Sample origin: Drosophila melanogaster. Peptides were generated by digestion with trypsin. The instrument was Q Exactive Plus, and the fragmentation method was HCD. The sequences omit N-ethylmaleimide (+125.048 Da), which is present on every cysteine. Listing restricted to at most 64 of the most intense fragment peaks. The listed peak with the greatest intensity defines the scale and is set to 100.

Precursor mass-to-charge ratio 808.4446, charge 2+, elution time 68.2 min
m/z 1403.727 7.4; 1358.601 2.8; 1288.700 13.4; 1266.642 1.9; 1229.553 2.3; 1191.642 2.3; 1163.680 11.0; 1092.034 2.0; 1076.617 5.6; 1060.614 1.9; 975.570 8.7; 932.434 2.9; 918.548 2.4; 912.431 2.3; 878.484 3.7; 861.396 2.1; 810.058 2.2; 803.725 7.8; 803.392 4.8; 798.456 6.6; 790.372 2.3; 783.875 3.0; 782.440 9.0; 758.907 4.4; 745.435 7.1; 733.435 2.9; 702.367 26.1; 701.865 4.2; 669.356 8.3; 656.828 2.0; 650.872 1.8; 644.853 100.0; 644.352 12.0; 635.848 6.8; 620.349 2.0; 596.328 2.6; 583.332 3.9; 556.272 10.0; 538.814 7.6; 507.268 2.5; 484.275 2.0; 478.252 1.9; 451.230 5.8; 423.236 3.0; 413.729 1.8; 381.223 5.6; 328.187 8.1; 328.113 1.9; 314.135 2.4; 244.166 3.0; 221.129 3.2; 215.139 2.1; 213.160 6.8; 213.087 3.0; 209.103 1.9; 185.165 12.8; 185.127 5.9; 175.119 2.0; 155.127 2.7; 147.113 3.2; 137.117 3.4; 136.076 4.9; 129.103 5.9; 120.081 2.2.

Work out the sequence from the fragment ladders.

A precursor at m/z 808.4446 with charge 2+ means a neutral mass of 1614.875 Da.

The y ions, taken from the C-terminus, build up from water plus a proton (19.018):
y1 185.127: +166.109 = R(+10.01)
y 556.272: +371.145 = a gap of unknown composition
y 669.356: +113.084 = L/I
y 782.440: +113.084 = L/I
y 918.548: +136.108 = K(+8.01)
y 975.570: +57.022 = G
y 1076.617: +101.047 = T
y 1191.642: +115.025 = D
y 1288.700: +97.058 = P
y 1403.727: +115.027 = D
Spacing between the final y ion and MH+: 212.15 = a gap that may be L/I + V (this step gives no order)

Here is the b series, read from the N-terminus and starting from a proton (1.007):
b2 213.160: +212.153 = a gap that may be L/I + V (this step gives no order)
b3 328.187: +115.027 = D
b 1060.614: +732.427 = a gap of unknown composition

What the steps support is (212.153 Da)DPDTGK(+8)LL(371.145 Da)R(+10); they leave the rest open. Leu and Ile weigh the same, so both are written L.

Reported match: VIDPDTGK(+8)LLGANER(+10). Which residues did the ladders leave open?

212.153 Da is VI, whose residues add up to 212.152.
371.145 Da is GANE, whose residues add up to 371.144.
Calculated mass 1614.870 Da; observed 1614.875 Da.

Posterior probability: 0.99
Peaks accounted for: y1 +R(+10) (185.127) | y5 (556.272) | y6 +L (669.356) | y7 +L (782.440) | y8 +K(+8) (918.548) | y9 +G (975.570) | y10 +T (1076.617) | y10²⁺ (538.814) | y11 +D (1191.642) | y11²⁺ (596.328) | y12 +P (1288.700) | y12²⁺ (644.853) | y13 +D (1403.727) | y13²⁺ (702.367) | y14²⁺ +I (758.907) | b2 +VI (213.160) | b3 +D (328.187) | b10 (1060.614) | y12-H2O²⁺ (635.848) | a2 (185.165) | int(DP) (213.087) | int(PDT) (314.135) | int(DPD) (328.113) | int(PDTGK(+8)) (507.268) | int(PDTGK(+8)L) (620.349)